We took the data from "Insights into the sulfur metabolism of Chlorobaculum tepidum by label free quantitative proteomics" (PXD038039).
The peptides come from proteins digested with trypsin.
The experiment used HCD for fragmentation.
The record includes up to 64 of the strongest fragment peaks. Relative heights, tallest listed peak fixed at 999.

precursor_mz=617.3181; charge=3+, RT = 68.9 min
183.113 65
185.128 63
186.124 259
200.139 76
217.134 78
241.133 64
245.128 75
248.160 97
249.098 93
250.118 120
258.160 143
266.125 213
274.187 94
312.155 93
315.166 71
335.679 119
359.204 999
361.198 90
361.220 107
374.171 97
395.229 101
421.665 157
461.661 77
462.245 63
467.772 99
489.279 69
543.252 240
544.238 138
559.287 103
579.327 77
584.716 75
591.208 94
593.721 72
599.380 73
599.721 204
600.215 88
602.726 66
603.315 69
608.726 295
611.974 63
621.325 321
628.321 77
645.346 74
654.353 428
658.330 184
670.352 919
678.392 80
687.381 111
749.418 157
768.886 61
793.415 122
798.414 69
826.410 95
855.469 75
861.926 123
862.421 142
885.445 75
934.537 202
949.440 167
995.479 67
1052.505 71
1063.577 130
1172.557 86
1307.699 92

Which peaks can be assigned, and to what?
248.160 y2 +TK, 395.229 y3 +F, 621.325 y5 +PE, 749.418 y6 +K, 934.537 y8 +GK, 467.772 y8^2, 1063.577 y9 +E, 1307.699 y11 +PF, 654.353 y11^2, 768.886 y14^2 +GGD, 200.139 b2 +KA, 543.252 b6, 603.315 y5-18, 645.346 y11-18^2, 183.113 b2-17, 315.166 int(EGK), 374.171 int(PFE), 559.287 int(PFEGK), 687.381 int(PFEGKK)

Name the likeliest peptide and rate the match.
KANGGDPFEGKKPEFTK (confidence 0.99)

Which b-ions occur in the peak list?
b2 and b6.